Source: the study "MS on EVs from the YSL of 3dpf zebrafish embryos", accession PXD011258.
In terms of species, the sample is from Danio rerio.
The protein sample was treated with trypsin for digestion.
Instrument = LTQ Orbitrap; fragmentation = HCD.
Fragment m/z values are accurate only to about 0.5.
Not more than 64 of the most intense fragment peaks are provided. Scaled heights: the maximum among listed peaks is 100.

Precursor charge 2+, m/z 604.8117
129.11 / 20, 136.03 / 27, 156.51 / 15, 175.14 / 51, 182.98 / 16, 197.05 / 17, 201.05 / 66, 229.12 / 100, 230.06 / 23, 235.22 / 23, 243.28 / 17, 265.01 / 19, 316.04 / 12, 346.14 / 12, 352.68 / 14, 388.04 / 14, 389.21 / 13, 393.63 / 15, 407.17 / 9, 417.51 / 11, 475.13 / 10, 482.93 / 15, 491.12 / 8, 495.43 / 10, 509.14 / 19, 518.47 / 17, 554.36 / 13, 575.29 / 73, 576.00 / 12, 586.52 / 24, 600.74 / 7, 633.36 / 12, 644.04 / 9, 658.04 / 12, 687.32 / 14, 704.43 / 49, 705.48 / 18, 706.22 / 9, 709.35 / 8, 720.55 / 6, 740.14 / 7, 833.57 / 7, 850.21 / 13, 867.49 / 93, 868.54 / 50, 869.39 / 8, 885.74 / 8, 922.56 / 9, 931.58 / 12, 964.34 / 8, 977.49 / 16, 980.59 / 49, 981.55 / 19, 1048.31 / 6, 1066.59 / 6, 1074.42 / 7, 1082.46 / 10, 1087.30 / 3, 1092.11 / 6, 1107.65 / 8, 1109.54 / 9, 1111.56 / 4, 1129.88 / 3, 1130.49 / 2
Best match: VEIYEGETLR
Chance of being right: 0.99
PTMs: none
Chemical formula: C53H85N13O19
Calculated monoisotopic mass: 1207.6085 Da
Matched intensity: 53%
Bonds covered: 7 of 9
Fragment matches: 136.03 (imm. Y) | 175.14 (y1+) | 201.05 (a2+) | 229.12 (b2+) | 352.68 (y6++) | 518.47 (y4+) | 575.29 (y5+) | 704.43 (y6+) | 705.48 (y6+ iso1) | 867.49 (y7+) | 868.54 (y7+ iso1) | 980.59 (y8+) | 981.55 (y8+ iso1) | 1109.54 (y9+)